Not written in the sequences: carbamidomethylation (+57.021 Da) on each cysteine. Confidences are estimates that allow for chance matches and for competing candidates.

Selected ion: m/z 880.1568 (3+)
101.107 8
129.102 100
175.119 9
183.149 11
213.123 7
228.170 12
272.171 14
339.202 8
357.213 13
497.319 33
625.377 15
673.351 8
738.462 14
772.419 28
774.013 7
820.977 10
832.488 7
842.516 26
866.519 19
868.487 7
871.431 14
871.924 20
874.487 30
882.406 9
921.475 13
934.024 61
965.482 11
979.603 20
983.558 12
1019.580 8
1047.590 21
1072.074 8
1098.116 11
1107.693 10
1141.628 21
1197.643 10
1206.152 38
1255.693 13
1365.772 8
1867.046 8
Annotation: 101.107: a1, 175.119: y1, 228.170: b2, 272.171: y2, 339.202: b3-H2O, 357.213: b3, 497.319: y4, 625.377: y5, 673.351: b7, 738.462: y6, 772.419: b8, 820.977: y13²⁺, 866.519: y7, 874.487: precursor-NH3³⁺, 934.024: y15²⁺, 979.603: y8, 983.558: y16²⁺, 1047.590: y18²⁺, 1098.116: y19²⁺, 1107.693: y9, 1141.628: y20²⁺, 1197.643: y21-NH3²⁺, 1206.152: y21²⁺, 1255.693: y22²⁺, 1365.772: y11, 1867.046: y15
Call: KVESTGAVPEFKEEKLQLQPKPR
Confidence: high
Modifications: none | Molecular formula: C118H196N32O36 | Calculated monoisotopic mass: 2637.4490 Da | Mass error: -0.2 ppm | Intensity explained: 65% | Source protein: Hydroxysteroid dehydrogenase-like protein 2 (HSDL2, Q6YN16) | Protein positions: 284-306

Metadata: Sample from Homo sapiens. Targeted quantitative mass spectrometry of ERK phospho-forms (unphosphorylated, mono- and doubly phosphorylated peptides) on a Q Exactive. The protease here was trypsin. Fragmented using HCD.